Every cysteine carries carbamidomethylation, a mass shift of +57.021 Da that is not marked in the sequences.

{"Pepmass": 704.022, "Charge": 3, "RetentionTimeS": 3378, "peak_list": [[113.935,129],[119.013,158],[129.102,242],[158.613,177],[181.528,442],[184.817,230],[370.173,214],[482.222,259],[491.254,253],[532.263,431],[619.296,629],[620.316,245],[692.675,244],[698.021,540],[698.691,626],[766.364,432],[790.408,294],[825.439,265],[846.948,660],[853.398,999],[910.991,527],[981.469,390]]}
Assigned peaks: 532.263: y4, 619.296: y5, 766.364: y6, 853.398: y7, 981.469: y8, 790.408: y13^2+, 846.948: y14^2+, 910.991: y15^2+, 482.222: y8-18^2+, 698.021: precursor-18^3+
Best candidate: ECKLLRDTLQSFSWNGR, 0.99
Monoisotopic mass: 2109.0426 Da
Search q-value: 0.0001
Source protein: MAP kinase-activated protein kinase 5 (MAPKAPK5, Q8IW41)
Residues: 428-444
Species: Homo sapiens
Measured neutral mass: 2109.044 Da
Stretches of unproven order: E1-C2, L5-L9, W14-R17

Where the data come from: Sample species: Homo sapiens. Flag-Trap immunoprecipitation of JUNB-FLAG, on-bead reduction (DTT), alkylation (chloroacetamide), overnight Arg-C digestion, C18 desalting; nanoLC (Ultimate 3000, EASY-spray) coupled to Orbitrap Eclipse, label-free DDA. Sample details: strain: HAP1; material: cells; genotype: ADO knockout, transfected with JUNB-FLAG plasmid; health: chronic myelogenous leukemia derived cell line; treatment: non-targeting control siRNA; dose: 25 nM siRNA; medium: IMDM; extract: JUNB-FLAG immunoprecipitation (Flag-Trap), Arg-C digest. The instrument in this experiment was Orbitrap Eclipse; ions were fragmented by HCD.